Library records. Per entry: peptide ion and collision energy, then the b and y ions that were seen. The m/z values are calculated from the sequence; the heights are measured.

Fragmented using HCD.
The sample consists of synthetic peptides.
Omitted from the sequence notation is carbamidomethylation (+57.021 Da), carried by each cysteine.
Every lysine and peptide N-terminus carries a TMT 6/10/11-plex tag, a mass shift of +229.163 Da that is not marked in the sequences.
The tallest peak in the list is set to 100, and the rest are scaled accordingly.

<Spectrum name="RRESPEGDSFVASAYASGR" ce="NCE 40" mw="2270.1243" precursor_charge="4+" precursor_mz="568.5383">
<masses>175.119 232.140 271.690 277.140 319.172 386.202 390.210 415.212 492.775 521.286 542.372 553.273 578.799 622.315 624.310 695.849 711.342 745.383 780.902 782.379 824.418 881.448</masses>
<heights>36 6 3 2 26 11 60 4 17 6 5 71 100 48 29 67 42 19 9 37 4 5</heights>
<annotation>"y1" "y2" "b2(2+)" "y5(2+)" "y3" "b8(3+)" "y4" "b9(3+)" "b6(2+)" "b7(2+)" "b2" "y5" "b8(2+)" "b9(2+)" "y6" "b10(2+)" "y7" "b11(2+)" "b12(2+)" "y8" "b13(2+)" "y9"</annotation>
</Spectrum>

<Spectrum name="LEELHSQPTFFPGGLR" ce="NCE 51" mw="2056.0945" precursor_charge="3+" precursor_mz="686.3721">
<masses>175.119 288.203 343.254 345.224 402.246 426.245 469.761 472.297 499.299 601.339 646.367 714.424 793.436 894.483 991.536</masses>
<heights>19 1 30 1 4 1 3 66 14 100 4 25 3 1 3</heights>
<annotation>"y1" "y2" "b1" "y3" "y4" "b5(2+)" "b6(2+)" "b2" "y5" "b3" "y6" "b4" "y7" "y8" "y9"</annotation>
</Spectrum>

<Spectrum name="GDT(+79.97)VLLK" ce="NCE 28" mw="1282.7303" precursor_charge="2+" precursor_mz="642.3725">
<masses>287.192 376.276 402.219 489.360 583.233 682.301 701.512 795.385 882.526 908.469</masses>
<heights>5 71 67 45 39 8 100 16 10 14</heights>
<annotation>"b1" "y1" "b2" "y2" "b3" "b4" "y4" "b5" "y5" "b6"</annotation>
</Spectrum>

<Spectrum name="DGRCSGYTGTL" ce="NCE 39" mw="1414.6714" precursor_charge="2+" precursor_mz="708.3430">
<masses>132.102 233.150 290.171 345.197 402.219 403.195 431.706 513.237 558.320 563.761 592.272 642.796 862.404 1025.467 1071.489 1126.515 1183.536</masses>
<heights>39 69 7 80 10 16 36 37 10 43 70 43 17 10 100 9 13</heights>
<annotation>"y1" "y2" "y3" "b1" "b2" "b5(2+)" "b6(2+)" "b7(2+)" "b3" "b8(2+)" "b9(2+)" "b10(2+)" "b6" "b7" "y10" "b8" "b9"</annotation>
</Spectrum>

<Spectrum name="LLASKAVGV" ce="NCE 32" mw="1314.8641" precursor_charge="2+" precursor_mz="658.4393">
<masses>343.254 456.338 486.336 521.855 527.375 571.389 599.900 614.407 702.471 789.503 860.540 973.624</masses>
<heights>39 20 21 50 12 100 26 3 3 6 10 13</heights>
<annotation>"b1" "b2" "b5(2+)" "b6(2+)" "b3" "b7(2+)" "b8(2+)" "b4" "y5" "y6" "y7" "y8"</annotation>
</Spectrum>

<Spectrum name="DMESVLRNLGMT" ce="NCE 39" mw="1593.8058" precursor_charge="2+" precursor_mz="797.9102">
<masses>251.106 345.197 476.238 530.787 587.808 605.280 672.861 691.356 692.312 738.381 791.381 904.465 990.540 1250.623</masses>
<heights>20 100 28 35 26 56 22 19 59 13 89 39 26 46</heights>
<annotation>"y2" "b1" "b2" "b7(2+)" "b8(2+)" "b3" "b10(2+)" "y6" "b4" "b11(2+)" "b5" "b6" "y9" "y11"</annotation>
</Spectrum>

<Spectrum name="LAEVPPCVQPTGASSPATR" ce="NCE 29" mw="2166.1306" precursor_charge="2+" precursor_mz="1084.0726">
<masses>175.119 343.254 414.291 444.257 543.334 642.402 739.455 746.379 763.375 944.480 1072.538 1095.607 1171.607 1223.666 1331.637 1428.690 1525.743 1624.811 1753.854 1824.891</masses>
<heights>4 13 11 4 65 78 4 2 33 15 6 4 2 6 2 13 100 9 6 7</heights>
<annotation>"y1" "b1" "b2" "y4" "b3" "b4" "b5" "y8" "y15(2+)" "y10" "y11" "b8" "y12" "b9" "y13" "y14" "y15" "y16" "y17" "y18"</annotation>
</Spectrum>

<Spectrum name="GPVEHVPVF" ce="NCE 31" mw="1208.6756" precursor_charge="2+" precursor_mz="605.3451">
<masses>166.086 265.155 287.192 362.207 375.211 424.745 461.276 473.271 483.313 522.806 612.355 749.414 848.483</masses>
<heights>2 9 2 58 90 26 3 8 7 7 65 100 79</heights>
<annotation>"y1" "y2" "b1" "y3" "b5(2+)" "b6(2+)" "y4" "b7(2+)" "b3" "b8(2+)" "b4" "b5" "b6"</annotation>
</Spectrum>

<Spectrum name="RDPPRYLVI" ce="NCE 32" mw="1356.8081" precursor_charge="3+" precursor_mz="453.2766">
<masses>132.102 193.639 231.170 251.153 501.298 564.330 613.864 857.524</masses>
<heights>4 4 1 100 5 3 3 28</heights>
<annotation>"y1" "b1(2+)" "y2" "b2(2+)" "b2" "b7(2+)" "b8(2+)" "y7"</annotation>
</Spectrum>